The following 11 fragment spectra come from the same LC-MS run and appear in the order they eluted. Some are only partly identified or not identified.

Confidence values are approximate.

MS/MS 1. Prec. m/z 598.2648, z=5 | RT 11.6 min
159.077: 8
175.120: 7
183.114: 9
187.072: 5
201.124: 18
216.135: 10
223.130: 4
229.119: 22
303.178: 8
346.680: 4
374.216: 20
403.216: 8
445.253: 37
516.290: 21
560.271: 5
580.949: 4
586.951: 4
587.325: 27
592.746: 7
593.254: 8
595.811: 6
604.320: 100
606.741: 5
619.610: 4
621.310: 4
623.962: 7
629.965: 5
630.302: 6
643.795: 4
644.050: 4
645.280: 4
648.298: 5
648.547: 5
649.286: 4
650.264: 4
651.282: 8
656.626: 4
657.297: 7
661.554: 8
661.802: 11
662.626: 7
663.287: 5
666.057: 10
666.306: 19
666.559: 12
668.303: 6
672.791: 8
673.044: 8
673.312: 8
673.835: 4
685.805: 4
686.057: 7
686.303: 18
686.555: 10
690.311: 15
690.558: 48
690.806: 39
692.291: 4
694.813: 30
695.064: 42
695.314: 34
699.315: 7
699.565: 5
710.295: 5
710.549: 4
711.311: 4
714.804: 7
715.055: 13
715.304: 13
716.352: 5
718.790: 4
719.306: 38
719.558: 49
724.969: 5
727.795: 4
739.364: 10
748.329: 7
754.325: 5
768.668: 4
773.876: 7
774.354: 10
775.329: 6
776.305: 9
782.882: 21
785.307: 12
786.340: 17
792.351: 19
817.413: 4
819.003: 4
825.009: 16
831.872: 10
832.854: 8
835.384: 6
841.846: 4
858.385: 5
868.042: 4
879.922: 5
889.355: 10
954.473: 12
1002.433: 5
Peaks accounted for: 175.120 is y1, 303.178 is y2, 374.216 is y3, 445.253 is y4, 223.130 is y4^2+, 516.290 is y5, 587.325 is y6, 817.413 is y8, 954.473 is y9, 604.320 is y11^2+, 403.216 is y11^3+, 831.872 is y15^2+, 619.610 is y17^3+, 662.626 is y18^3+, 825.009 is y22^3+, 229.119 is b2, 1002.433 is b9, 663.287 is b12^2+, 595.811 is y11-17^2+, 739.364 is y14-98^2+, 782.882 is y15-98^2+, 879.922 is y17-98^2+, 841.846 is b16-98^2+, 201.124 is a2, 621.310 is internal-PRHTE
Top hit: IDASKNEEDEGHSNSS[Phospho]PRHTEAAAAQR
Assignment confidence: 0.90
Not ruled out: IDASKNEEDEGHSNS[Phospho]SPRHTEAAAAQR - 0.05
The doubt is over which residue is modified.

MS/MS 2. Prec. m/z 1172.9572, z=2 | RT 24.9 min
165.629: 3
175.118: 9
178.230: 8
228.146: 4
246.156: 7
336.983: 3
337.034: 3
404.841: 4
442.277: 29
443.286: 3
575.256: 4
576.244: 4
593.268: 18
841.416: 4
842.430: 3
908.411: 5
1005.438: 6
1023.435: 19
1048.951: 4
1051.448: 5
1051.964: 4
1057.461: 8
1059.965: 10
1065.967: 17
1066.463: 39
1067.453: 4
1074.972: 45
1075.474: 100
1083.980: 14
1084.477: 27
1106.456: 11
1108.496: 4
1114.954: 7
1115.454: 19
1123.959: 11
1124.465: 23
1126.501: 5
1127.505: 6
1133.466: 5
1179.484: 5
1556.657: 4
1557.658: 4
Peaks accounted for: 175.118 is y1, 246.156 is y2, 442.277 is y4, 228.146 is b2, 593.268 is b5, 908.411 is b8, 1023.435 is b9, 841.416 is y8-98, 575.256 is b5-18, 576.244 is b5-17, 1179.484 is b11-98, 1123.959 is p-98^2+, 1124.465 is p-98^2+ iso1
Top hit: RASYDSVEDSS[Phospho]ESENS[Phospho]PVAR
Assignment confidence: 0.35
Not ruled out: RASYDSVEDS[Phospho]SESENS[Phospho]PVAR - 0.35; RASYDSVEDSS[Phospho]ES[Phospho]ENSPVAR - 0.05; RASYDSVEDS[Phospho]SES[Phospho]ENSPVAR - 0.05
The doubt is over which residue is modified.

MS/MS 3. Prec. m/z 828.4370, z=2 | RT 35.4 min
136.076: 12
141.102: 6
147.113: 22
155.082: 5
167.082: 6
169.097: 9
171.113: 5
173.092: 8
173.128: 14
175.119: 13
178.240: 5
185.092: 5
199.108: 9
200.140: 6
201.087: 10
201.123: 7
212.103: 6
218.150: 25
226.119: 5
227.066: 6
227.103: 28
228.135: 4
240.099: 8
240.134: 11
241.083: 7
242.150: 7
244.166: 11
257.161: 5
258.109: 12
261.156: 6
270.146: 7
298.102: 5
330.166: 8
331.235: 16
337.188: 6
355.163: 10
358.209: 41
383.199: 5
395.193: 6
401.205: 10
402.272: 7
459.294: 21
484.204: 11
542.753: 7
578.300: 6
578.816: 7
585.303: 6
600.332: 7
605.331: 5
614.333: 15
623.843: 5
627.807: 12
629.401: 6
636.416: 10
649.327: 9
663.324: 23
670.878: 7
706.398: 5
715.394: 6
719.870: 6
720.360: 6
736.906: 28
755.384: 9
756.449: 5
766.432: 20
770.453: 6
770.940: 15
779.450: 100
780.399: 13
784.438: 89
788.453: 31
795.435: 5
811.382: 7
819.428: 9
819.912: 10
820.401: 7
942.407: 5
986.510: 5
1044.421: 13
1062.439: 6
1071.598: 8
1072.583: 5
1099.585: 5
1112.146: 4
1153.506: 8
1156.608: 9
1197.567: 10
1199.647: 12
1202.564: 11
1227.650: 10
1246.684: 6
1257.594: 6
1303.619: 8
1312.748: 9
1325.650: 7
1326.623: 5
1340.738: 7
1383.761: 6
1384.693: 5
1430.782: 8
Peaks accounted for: 147.113 is y1, 218.150 is y2, 331.235 is y3, 402.272 is y4, 459.294 is y5, 629.401 is y7, 542.753 is b9^2+, 1197.567 is b10, 627.807 is b11^2+, 1325.650 is b12, 663.324 is b12^2+, 719.870 is b13^2+, 755.384 is b14^2+, 200.140 is y2-18, 201.123 is y2-17, 766.432 is b7-98, 986.510 is b9-98, 578.816 is b11-98^2+, 1227.650 is b12-98, 614.333 is b12-98^2+, 1340.738 is b13-98, 670.878 is b13-98^2+, 706.398 is b14-98^2+, 779.450 is p-98^2+, 819.428 is p-18^2+, 228.135 is internal-GIG, 242.150 is internal-IGA, 136.076 is imm(Y)
Top hit: LKRNS[Phospho]NAYGIGALAK
Assignment confidence: 0.99

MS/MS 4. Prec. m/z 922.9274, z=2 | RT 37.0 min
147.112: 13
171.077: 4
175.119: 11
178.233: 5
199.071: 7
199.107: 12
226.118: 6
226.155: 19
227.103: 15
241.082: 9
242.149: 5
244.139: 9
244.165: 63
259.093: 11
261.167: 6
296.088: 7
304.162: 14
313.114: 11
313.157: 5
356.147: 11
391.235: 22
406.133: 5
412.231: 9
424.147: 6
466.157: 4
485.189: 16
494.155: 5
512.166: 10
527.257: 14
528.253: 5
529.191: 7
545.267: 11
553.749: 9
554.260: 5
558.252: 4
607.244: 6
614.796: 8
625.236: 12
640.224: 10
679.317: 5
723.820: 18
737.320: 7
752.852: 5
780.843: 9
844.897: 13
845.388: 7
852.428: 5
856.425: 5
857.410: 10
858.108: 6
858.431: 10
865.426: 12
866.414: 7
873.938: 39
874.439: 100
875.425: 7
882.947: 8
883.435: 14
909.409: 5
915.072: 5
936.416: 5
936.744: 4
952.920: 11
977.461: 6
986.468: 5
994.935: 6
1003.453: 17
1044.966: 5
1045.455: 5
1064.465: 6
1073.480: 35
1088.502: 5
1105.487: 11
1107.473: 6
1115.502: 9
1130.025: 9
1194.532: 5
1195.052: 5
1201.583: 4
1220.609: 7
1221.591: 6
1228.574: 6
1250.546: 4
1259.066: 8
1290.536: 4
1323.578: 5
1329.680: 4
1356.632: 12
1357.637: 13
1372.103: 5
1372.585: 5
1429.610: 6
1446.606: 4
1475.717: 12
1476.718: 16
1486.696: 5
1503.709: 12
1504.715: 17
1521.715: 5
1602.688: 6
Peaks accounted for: 147.112 is y1, 244.165 is y2, 391.235 is y3, 1220.609 is y10, 1521.715 is y13, 625.236 is b5, 607.244 is b10^2+, 226.155 is y2-18, 1504.715 is y13-17, 752.852 is y13-17^2+, 313.157 is b3-98, 412.231 is b4-98, 527.257 is b5-98, 857.410 is b8-98, 986.468 is b9-98, 1115.502 is b10-98, 558.252 is b10-98^2+, 1228.574 is b11-98, 614.796 is b11-98^2+, 1356.632 is b12-98, 1503.709 is b13-98, 873.938 is p-98^2+, 1357.637 is b12-98 iso1
Top hit: S[Phospho]RSVDKSDEELQFPK
Assignment confidence: 0.85
Not ruled out: SRS[Phospho]VDKSDEELQFPK - 0.15
The doubt is over which residue is modified.

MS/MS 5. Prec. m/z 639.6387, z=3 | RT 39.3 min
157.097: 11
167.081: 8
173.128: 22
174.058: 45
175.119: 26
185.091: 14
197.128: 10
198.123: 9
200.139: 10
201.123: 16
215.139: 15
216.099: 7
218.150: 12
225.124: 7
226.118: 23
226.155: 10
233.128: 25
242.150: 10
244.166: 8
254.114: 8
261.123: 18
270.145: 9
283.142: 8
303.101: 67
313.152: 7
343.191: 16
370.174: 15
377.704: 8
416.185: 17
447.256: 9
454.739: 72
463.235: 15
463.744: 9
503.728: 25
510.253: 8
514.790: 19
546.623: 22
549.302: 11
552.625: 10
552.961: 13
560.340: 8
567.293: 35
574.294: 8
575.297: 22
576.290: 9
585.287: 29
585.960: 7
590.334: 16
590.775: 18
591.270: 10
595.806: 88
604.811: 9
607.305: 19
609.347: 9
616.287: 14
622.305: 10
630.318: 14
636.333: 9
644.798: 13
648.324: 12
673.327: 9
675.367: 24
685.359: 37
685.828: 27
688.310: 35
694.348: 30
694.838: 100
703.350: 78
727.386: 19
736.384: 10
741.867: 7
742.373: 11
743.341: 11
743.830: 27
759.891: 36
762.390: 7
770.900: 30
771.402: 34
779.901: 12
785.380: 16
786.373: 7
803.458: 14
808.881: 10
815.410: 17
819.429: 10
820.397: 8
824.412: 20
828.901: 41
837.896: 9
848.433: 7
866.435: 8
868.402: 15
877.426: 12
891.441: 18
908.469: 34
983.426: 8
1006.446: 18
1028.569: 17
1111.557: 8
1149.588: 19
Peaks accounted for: 218.150 is y2, 447.256 is y4, 560.340 is y5, 675.367 is y6, 803.458 is y7, 1028.569 is y9, 514.790 is y9^2+, 741.867 is y13^2+, 785.380 is y14^2+, 828.901 is y15^2+, 877.426 is y16^2+, 585.287 is y16^3+, 261.123 is b2, 200.139 is y2-18, 201.123 is y2-17, 549.302 is y10-98^2+, 636.333 is y12-98^2+, 736.384 is y14-98^2+, 779.901 is y15-98^2+, 233.128 is a2, 742.373 is y13^2+ iso1
Top hit: YPSSISSS[Phospho]PQKDLTQAK
Assignment confidence: 0.90
Not ruled out: YPSSIS[Phospho]SSPQKDLTQAK - 0.05
The doubt is over which residue is modified.

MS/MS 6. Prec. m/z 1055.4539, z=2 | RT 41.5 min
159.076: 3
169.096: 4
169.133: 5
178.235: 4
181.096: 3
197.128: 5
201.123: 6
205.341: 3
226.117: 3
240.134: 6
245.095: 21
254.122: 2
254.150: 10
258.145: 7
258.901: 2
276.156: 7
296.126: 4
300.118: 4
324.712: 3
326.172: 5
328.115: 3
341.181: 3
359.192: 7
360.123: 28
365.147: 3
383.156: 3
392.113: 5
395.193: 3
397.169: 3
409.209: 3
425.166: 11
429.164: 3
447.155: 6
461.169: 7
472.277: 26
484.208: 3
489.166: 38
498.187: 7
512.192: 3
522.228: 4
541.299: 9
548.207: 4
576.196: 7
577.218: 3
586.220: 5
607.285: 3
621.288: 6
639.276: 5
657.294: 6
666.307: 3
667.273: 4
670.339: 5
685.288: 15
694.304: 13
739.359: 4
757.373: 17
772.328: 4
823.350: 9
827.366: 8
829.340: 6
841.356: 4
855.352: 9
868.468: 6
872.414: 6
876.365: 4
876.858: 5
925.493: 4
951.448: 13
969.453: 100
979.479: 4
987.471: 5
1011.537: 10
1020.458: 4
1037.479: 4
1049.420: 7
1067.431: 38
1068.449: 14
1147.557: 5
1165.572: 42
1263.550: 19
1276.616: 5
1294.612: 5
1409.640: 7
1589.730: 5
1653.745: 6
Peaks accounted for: 276.156 is y2, 472.277 is y4, 639.276 is y5, 855.352 is y7, 1067.431 is y9, 1263.550 is y11, 876.365 is y15^2+, 159.076 is b2, 359.192 is b4, 258.145 is y2-18, 541.299 is y5-98, 670.339 is y6-98, 757.373 is y7-98, 969.453 is y9-98, 1049.420 is y9-18, 1165.572 is y11-98, 1294.612 is y12-98, 1409.640 is y13-98, 1653.745 is y15-98, 827.366 is y15-98^2+, 254.150 is b3-18, 341.181 is b4-18, 829.340 is b8-18, 979.479 is b10-64, 169.133 is internal-PV-28, 197.128 is internal-PV, 201.123 is internal-SL, 245.095 is internal-PM[Oxidation], 300.118 is internal-PDS, 326.172 is internal-EPV, 360.123 is internal-PM[Oxidation]D, 392.113 is internal-M[Oxidation]DE, 409.209 is internal-PVPD, 429.164 is internal-PDSE, 447.155 is internal-SPM[Oxidation]D, 489.166 is internal-PM[Oxidation]DE, 586.220 is internal-PM[Oxidation]DEP, 685.288 is internal-PM[Oxidation]DEPV
Top hit: ASLSPM[Oxidation]DEPVPDSES[Phospho]PVEK
Assignment confidence: 0.99

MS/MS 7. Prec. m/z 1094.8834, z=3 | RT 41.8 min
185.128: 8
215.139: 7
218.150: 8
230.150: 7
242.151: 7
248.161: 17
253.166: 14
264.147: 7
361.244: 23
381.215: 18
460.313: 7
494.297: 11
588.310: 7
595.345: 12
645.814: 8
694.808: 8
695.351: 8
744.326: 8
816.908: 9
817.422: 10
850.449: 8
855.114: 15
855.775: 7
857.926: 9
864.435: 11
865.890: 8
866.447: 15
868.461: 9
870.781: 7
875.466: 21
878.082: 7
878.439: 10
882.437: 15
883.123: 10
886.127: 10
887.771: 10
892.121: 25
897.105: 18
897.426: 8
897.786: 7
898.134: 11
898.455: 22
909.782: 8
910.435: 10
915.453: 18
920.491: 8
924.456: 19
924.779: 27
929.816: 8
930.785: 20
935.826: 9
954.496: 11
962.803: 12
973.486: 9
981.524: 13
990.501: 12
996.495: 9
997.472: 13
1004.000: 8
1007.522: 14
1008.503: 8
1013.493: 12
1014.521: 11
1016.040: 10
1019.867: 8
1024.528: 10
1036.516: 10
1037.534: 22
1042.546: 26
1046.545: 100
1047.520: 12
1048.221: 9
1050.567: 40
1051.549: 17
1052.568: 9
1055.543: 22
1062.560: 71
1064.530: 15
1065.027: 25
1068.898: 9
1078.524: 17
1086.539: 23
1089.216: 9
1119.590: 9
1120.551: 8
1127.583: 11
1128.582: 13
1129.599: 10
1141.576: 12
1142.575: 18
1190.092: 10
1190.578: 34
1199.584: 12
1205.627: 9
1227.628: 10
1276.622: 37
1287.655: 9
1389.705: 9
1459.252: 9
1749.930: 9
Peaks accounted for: 218.150 is y2, 381.215 is y3, 494.297 is y4, 595.345 is y5, 1127.583 is y11, 857.926 is b14^2+, 1078.524 is b19^2+, 868.461 is y8-18, 253.166 is b2-17, 1190.578 is b22-17^2+, 1089.216 is p-17^3+, 1128.582 is y11 iso1
Top hit: LRPTRTSSESIY[Phospho]SRPGSSIPGSPGHTIYAK
Assignment confidence: 0.25
Not ruled out: LRPTRTS[Phospho]SESIYSRPGSSIPGSPGHTIYAK - 0.05; LRPT[Phospho]RTSSESIYSRPGSSIPGSPGHTIYAK - 0.05; LRPTRTSS[Phospho]ESIYSRPGSSIPGSPGHTIYAK - 0.05; anything else - 0.60
The doubt is over which residue is modified.

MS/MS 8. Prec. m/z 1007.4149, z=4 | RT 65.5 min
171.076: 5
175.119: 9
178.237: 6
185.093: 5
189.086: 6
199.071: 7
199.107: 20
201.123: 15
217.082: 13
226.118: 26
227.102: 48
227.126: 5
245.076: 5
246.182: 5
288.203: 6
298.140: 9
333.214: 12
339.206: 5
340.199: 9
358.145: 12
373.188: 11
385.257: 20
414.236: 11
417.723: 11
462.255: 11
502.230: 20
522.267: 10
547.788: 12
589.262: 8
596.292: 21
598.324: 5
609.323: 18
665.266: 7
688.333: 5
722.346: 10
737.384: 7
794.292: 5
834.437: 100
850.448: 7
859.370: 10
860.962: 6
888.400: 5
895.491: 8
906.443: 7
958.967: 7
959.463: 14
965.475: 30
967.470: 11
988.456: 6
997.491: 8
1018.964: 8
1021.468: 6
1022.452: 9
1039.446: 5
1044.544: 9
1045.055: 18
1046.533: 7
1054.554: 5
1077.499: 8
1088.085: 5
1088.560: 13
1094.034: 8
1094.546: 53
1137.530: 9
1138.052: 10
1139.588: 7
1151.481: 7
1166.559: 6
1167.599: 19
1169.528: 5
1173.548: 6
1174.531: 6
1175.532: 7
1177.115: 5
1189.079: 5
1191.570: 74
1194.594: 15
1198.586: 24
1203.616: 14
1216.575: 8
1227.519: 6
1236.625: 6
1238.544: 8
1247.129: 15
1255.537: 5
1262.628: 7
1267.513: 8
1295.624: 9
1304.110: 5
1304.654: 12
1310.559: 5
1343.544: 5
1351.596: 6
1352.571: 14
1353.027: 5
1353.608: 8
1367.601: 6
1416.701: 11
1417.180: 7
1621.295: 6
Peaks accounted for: 246.182 is y2, 333.214 is y3, 462.255 is y4, 609.323 is y5, 737.384 is y6, 834.437 is y7, 417.723 is y7^2+, 965.475 is y8, 1191.570 is y10, 596.292 is y10^2+, 414.236 is b4, 598.324 is b6, 1077.499 is y9-17, 1173.548 is y10-18, 1174.531 is y10-17, 339.206 is b3-18, 199.107 is b4-17^2+, 1255.537 is b12-98, 201.123 is a2, 358.145 is internal-PEM, 373.188 is internal-PQF, 502.230 is internal-PQFE, 589.262 is internal-PQFES, 688.333 is internal-PQFESV, 1175.532 is y10-17 iso1
Top hit: DLKGPSS[Phospho]QEDESGGLEDS[Phospho]PDRGAC[Carbamidomethyl]STPEMPQFESVK
Assignment confidence: 0.25
Not ruled out: DLKGPSSQEDES[Phospho]GGLEDS[Phospho]PDRGAC[Carbamidomethyl]STPEMPQFESVK - 0.10; DLKGPSSQEDESGGLEDS[Phospho]PDRGAC[Carbamidomethyl]ST[Phospho]PEMPQFESVK - 0.10; DLKGPSSQEDESGGLEDS[Phospho]PDRGAC[Carbamidomethyl]S[Phospho]TPEMPQFESVK - 0.10; anything else - 0.45
The doubt is over which residue is modified.

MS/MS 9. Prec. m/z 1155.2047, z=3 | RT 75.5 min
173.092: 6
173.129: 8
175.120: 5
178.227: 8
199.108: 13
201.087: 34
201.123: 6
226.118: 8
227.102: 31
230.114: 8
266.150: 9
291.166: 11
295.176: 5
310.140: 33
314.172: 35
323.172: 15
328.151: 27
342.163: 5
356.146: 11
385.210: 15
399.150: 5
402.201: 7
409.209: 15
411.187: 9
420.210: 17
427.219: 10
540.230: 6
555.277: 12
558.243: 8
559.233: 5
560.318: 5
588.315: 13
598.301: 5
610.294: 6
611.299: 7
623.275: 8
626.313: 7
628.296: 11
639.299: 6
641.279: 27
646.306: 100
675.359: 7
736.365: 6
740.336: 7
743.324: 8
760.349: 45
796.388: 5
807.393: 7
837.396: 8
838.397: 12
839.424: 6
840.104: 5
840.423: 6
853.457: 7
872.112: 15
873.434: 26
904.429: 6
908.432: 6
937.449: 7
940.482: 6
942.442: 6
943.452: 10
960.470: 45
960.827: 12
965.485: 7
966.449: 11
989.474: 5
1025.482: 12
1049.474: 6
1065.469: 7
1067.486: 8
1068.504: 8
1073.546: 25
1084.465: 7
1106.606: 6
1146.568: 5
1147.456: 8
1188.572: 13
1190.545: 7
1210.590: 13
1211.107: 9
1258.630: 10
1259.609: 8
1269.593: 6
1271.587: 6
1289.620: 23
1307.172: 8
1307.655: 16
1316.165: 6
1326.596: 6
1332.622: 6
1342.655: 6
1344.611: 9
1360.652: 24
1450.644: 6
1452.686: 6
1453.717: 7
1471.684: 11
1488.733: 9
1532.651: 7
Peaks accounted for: 291.166 is y3, 420.210 is y4, 646.306 is y6, 760.349 is y7, 873.434 is y8, 960.470 is y9, 1073.546 is y10, 1188.572 is y11, 1289.620 is y12, 1360.652 is y13, 1488.733 is y14, 201.087 is b2, 314.172 is b3, 385.210 is b4, 611.299 is b6, 942.442 is b9, 402.201 is y4-18, 628.296 is y6-18, 743.324 is y7-17, 943.452 is y9-17, 1342.655 is y13-18, 1471.684 is y14-17, 1025.482 is b10-18, 173.092 is a2, 173.129 is internal-TV-28, 199.108 is internal-TP, 201.123 is internal-TV, 227.102 is internal-PE, 310.140 is internal-PET-18, 328.151 is internal-PET, 356.146 is internal-PEE, 427.219 is internal-ETPV, 555.277 is internal-PETVQ, 558.243 is internal-PETTE, 626.313 is internal-PETVQA
Top hit: AELAPETTETPVET[Phospho]PETVQATDLSLNPEEGSK
Assignment confidence: 0.50
Not ruled out: AELAPETTET[Phospho]PVETPETVQATDLSLNPEEGSK - 0.35; AELAPETTETPVETPET[Phospho]VQATDLSLNPEEGSK - 0.10
The doubt is over which residue is modified.

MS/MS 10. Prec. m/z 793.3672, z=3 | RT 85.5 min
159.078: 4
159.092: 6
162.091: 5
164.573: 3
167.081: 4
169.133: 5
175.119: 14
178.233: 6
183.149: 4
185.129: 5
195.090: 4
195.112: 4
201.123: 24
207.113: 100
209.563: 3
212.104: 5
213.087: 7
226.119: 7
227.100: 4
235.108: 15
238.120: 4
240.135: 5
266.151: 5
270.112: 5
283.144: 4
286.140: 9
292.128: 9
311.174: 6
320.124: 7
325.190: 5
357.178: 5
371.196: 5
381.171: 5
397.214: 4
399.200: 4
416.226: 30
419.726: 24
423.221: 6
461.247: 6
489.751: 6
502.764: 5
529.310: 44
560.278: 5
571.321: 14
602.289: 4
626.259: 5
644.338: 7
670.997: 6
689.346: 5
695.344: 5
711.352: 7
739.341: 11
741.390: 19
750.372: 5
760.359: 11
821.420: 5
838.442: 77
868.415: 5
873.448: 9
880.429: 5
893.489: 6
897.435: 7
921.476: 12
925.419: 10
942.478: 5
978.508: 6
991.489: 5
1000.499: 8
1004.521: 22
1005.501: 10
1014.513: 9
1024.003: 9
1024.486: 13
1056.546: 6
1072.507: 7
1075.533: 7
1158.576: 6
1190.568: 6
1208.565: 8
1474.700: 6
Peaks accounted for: 175.119 is y1, 416.226 is y4, 529.310 is y5, 644.338 is y6, 741.390 is y7, 371.196 is y7^2+, 838.442 is y8, 419.726 is y8^2+, 235.108 is b2, 292.128 is b3, 399.200 is y4-17, 821.420 is y8-17, 921.476 is y9-98, 461.247 is y9-98^2+, 207.113 is a2, 159.078 is internal-GT, 195.112 is internal-PP, 201.123 is internal-VT, 213.087 is internal-PD, 159.092 is imm(W)
Top hit: SFGSGTELGHWVTT[Phospho]PPDIPGSR
Assignment confidence: 0.80
Not ruled out: anything else - 0.20

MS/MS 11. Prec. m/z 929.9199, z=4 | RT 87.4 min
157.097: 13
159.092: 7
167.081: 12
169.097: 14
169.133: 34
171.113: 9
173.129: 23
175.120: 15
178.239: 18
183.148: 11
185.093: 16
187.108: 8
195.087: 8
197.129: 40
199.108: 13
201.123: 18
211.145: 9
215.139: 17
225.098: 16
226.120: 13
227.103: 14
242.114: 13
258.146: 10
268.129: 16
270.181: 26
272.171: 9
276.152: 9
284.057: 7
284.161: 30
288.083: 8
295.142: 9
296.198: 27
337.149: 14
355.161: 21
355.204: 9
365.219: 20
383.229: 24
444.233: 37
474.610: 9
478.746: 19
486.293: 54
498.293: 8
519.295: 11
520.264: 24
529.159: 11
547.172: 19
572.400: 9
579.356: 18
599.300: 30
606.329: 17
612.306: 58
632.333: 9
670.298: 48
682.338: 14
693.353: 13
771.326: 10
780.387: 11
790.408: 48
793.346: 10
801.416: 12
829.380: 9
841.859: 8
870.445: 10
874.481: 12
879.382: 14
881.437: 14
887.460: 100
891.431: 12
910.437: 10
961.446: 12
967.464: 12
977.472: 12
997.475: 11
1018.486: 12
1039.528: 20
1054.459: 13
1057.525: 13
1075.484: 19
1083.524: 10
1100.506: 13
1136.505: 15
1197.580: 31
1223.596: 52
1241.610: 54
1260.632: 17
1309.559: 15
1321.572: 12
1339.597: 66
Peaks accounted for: 175.120 is y1, 519.295 is y5, 606.329 is y6, 693.353 is y7, 790.408 is y8, 887.460 is y9, 444.233 is y9^2+, 1054.459 is y10, 1339.597 is y13, 670.298 is y13^2+, 157.097 is b2, 270.181 is b3, 498.293 is b5, 1136.505 is b11, 870.445 is y9-17, 478.746 is y10-98^2+, 1057.525 is y11-98, 1241.610 is y13-98, 1321.572 is y13-18, 682.338 is b7-98, 967.464 is b10-98, 258.146 is internal-SGL, 284.161 is internal-SPV, 288.083 is internal-DGD, 296.198 is internal-PVV, 383.229 is internal-SPVV
Top hit: VGLVEDS[Phospho]PSTAGDGDDSPVVSLTVPSTS[Phospho]PPSSSGLSR
Assignment confidence: 0.45
Not ruled out: VGLVEDSPSTAGDGDDS[Phospho]PVVSLTVPSTS[Phospho]PPSSSGLSR - 0.30; VGLVEDSPSTAGDGDDSPVVS[Phospho]LTVPSTS[Phospho]PPSSSGLSR - 0.05; VGLVEDSPS[Phospho]TAGDGDDSPVVSLTVPSTS[Phospho]PPSSSGLSR - 0.05; anything else - 0.15
The doubt is over which residue is modified.

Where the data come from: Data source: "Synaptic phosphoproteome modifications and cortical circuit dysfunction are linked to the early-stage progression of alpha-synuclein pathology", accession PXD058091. The origin of the sample is Mus musculus. Recorded for this sample: strain: C57; material: sensorimotor cortex homogenate; treatment: monomeric alpha-synuclein (control); time: 3 months post-injection; extract: phosphopeptide enrichment (PolyMAC). Enzymatic digestion was performed using trypsin. Acquisition: HCD on Orbitrap Fusion Lumos.